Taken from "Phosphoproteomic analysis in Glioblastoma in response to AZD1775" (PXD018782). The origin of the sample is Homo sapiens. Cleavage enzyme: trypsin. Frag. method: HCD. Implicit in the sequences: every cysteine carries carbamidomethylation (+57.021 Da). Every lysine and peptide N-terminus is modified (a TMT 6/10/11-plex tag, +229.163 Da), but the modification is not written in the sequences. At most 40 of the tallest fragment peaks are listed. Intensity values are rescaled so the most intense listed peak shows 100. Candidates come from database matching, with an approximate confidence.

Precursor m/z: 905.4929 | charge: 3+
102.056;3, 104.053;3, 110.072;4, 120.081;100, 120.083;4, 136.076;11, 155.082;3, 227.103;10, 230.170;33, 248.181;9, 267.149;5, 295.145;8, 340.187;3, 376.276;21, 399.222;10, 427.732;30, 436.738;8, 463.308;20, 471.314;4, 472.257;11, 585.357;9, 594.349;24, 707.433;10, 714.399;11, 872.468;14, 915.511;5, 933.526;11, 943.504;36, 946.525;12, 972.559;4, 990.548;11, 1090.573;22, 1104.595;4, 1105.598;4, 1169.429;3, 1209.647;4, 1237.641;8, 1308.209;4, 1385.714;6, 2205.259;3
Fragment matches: {"376.276": "y1 +K", "463.308": "y2 +S", "594.349": "y3 +M", "707.433": "y4 +I", "933.526": "y6 +PE", "990.548": "y7 +G", "1104.595": "y8 +N", "471.314": "b3 +AVA", "585.357": "b4 +N", "714.399": "b5 +E", "872.468": "b7 +TG", "943.504": "b8 +A", "1090.573": "b9 +F", "1237.641": "b10 +F", "915.511": "y6-H2O", "1209.647": "a10", "155.082": "internal-GP", "227.103": "internal-PE", "267.149": "internal-FF-CO", "295.145": "internal-FF", "340.187": "internal-PEI", "102.056": "imm. E", "104.053": "imm. M", "120.081": "imm. F", "230.170": "cleaved tag", "1105.598": "y8 isotope"}
Putative IDs:
1. AVANETGAFFFLINGPEIMSK (confidence 99%)
Modifications: only the fixed ones
Formula: C120[13C]8H198N26[15N]2O34S
Error: +0.5 ppm
Intensity explained: 76%
Backbone bonds with an ion: 14 of 20
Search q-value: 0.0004
Protein match: Transitional endoplasmic reticulum ATPase (VCP, P55072)
Location: 257-277
Organism: Homo sapiens
Stretches of unproven order: A1-A3, T6-G7, F11-I13, P16-E17